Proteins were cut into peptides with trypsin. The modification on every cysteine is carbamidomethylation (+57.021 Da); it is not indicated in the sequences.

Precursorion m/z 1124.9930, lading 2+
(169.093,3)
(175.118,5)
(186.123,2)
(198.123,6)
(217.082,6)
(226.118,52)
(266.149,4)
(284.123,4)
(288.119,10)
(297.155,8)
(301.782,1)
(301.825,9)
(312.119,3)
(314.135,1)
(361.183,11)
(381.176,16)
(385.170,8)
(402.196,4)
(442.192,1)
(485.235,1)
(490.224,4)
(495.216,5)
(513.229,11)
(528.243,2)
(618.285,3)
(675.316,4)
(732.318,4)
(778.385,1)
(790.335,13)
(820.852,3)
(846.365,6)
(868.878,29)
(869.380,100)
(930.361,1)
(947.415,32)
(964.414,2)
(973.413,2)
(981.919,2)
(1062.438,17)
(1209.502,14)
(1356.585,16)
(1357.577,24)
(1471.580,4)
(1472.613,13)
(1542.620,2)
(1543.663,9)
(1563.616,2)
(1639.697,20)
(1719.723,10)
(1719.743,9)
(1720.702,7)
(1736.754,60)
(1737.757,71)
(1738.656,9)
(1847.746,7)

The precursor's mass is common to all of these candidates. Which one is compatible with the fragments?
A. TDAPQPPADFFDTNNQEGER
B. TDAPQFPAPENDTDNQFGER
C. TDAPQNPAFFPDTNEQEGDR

TDAPQPPADFFDTNNQEGER, labeled A.

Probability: 99%
Assigned peaks: 175.118 = y1+; 198.123 = PQ-CO internal; 217.082 = b2+; 226.118 = PQ internal; 266.149 = PPA internal; 284.123 = DAP internal; 288.119 = b3+; 297.155 = APQ internal; 361.183 = y3+; 381.176 = PPAD internal; 385.170 = b4+; 485.235 = a5+; 490.224 = y4+; 495.216 = b5-H2O+; 513.229 = b5+; 528.243 = PPADF internal; 618.285 = y5+; 675.316 = PPADFF internal; 732.318 = y6+; 778.385 = b8+; 846.365 = y7+; 868.878 = y15++; 947.415 = y8+; 1062.438 = y9+; 1209.502 = y10+; 1356.585 = y11+; 1471.580 = y12+; 1542.620 = y13+; 1639.697 = y14+; 1719.723 = y15-NH3+; 1736.754 = y15+; 1737.757 = y15+ 13C